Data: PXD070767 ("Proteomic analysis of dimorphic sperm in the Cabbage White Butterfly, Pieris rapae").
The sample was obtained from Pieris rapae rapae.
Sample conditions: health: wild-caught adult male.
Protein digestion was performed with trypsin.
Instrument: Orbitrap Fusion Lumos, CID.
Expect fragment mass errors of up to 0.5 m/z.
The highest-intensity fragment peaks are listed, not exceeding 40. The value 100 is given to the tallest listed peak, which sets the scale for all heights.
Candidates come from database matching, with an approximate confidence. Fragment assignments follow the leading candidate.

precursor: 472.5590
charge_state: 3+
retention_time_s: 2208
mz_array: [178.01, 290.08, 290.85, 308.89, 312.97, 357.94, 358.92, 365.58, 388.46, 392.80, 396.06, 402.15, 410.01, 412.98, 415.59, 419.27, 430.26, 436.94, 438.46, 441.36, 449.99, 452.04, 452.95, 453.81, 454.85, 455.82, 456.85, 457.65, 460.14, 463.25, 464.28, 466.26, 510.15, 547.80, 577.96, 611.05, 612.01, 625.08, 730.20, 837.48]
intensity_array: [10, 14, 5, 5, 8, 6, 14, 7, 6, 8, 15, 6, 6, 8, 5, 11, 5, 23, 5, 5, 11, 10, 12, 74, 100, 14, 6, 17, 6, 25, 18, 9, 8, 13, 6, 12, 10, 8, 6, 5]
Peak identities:
290.08	b2-H2O or b4 2+
312.97	y5 2+
396.06	b6 2+
419.27	y7 2+
453.81	b7 2+
510.15	y4
611.05	y10 2+
625.08	y5
837.48	y7
Potential peptides: {"[Carbamidomethyl]-HLRDPDDYTAR": "90%"}
PTMs: carbamidomethylation on the N-terminus | Formula: C59H90N20O21 | Calculated mass: 1414.6589 Da | Share of listed intensity explained: 29% | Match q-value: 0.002